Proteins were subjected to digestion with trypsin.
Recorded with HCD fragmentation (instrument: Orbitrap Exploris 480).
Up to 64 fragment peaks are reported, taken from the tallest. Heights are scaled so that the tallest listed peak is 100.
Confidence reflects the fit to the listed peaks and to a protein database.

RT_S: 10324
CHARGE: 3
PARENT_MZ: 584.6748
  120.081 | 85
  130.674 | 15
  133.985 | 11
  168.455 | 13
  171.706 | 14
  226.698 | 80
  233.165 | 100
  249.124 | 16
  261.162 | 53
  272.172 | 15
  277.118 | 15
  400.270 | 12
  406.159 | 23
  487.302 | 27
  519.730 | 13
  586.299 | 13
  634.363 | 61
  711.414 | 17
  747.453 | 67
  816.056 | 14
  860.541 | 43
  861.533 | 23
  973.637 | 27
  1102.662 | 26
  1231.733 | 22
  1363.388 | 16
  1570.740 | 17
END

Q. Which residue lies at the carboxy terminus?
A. The residue is arginine (R).

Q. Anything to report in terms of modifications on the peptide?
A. No, there is none to report.

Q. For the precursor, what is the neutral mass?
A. Take the m/z, subtract 1.00728, multiply what remains by 3, and you get 1751.003 Da.

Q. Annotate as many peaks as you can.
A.
272.17	y2 +PR
400.27	y3 +K
487.30	y4 +S
634.36	y5 +F
747.45	y6 +L
860.54	y7 +L
973.64	y8 +L
1102.66	y9 +E
1231.73	y10 +E
261.16	b2 +IF
233.17	a2
249.12	internal FE-CO
277.12	internal FE
120.08	immonium F

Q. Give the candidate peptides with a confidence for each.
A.
1) IFLFEELLLFSKPR [0.99]

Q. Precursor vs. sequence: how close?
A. m/z (calc) = 584.6747; error = +0.2 ppm.

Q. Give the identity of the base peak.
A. Ion: a2. m/z: 233.165. Corresponds to the first 2 residues (IF), charge 1+, minus CO.

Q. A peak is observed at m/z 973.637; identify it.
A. The peak at m/z 973.637 is y8: the last 8 residues (LLLFSKPR), charge 1+.